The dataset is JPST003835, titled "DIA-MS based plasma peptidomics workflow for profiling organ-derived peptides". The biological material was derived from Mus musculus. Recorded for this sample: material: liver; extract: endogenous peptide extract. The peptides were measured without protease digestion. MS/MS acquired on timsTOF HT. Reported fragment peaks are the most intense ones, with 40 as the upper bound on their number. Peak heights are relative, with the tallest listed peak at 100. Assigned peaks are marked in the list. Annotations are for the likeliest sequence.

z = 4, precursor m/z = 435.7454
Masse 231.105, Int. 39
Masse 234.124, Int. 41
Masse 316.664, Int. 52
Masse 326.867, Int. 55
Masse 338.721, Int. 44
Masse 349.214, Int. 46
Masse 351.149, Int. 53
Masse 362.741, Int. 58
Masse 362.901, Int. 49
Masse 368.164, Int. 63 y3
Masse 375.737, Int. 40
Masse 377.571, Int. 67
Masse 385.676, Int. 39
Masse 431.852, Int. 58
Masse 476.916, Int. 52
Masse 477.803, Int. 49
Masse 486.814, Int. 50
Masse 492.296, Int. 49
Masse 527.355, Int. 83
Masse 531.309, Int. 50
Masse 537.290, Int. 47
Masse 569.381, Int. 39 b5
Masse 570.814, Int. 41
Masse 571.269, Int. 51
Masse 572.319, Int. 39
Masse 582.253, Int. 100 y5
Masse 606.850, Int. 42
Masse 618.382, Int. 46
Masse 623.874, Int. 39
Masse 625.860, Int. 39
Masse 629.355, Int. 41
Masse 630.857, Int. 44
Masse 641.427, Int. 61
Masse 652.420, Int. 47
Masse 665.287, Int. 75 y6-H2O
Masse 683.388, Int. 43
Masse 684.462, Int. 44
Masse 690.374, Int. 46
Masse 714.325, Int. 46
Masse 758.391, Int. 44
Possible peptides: {"IQKKAVKNFTDVHPD": 0.60}